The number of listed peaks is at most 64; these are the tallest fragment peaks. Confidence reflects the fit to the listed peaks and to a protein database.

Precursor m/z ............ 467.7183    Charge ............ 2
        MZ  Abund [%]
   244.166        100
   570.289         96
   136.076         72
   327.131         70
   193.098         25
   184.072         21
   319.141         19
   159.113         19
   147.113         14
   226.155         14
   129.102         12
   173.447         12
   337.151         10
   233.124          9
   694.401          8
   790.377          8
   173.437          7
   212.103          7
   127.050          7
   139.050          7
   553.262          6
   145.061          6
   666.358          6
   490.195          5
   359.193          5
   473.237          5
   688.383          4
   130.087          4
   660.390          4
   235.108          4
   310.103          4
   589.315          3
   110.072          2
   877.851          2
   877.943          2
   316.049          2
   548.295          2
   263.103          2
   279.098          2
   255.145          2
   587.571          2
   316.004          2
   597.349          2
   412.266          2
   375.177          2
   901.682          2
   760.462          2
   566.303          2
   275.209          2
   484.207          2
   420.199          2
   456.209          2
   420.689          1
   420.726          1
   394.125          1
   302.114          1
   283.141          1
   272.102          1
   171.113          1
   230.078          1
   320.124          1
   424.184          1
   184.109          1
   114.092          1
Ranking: {"GSGYPNDPK": 0.99}
Intensity explained: 71% | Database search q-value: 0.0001 | Protein: Ribonuclease H2 subunit A (RNASEH2A, O75792) | Location: 207-215 | Taxon: Homo sapiens | Observed mass: 933.422 Da | Residues whose order the peaks leave open: G1-S2, G3-Y4
Explained peaks:
244.166  y_2
570.289  y_5
136.076  imm Y
327.131  internal PND
184.072  b_3-H2O
147.113  y_1
226.155  y_2-H2O
129.102  y_1-H2O
790.377  y_7
212.103  internal PN
127.050  b_2-H2O
553.262  y_5-NH3
145.061  b_2
490.195  internal YPND
359.193  y_3
473.237  y_4
130.087  y_1-NH3
456.209  y_4-NH3
230.078  internal ND
424.184  internal PNDP
184.109  internal PN-CO

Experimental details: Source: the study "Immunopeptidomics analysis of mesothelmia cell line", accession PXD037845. In terms of species, the sample is from Homo sapiens. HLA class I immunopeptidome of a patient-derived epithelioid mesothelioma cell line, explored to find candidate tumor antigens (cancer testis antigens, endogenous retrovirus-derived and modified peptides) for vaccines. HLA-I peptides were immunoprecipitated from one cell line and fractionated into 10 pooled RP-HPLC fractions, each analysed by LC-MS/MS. Prep note: protease digestion skipped. The mass spectrometer was Orbitrap Fusion.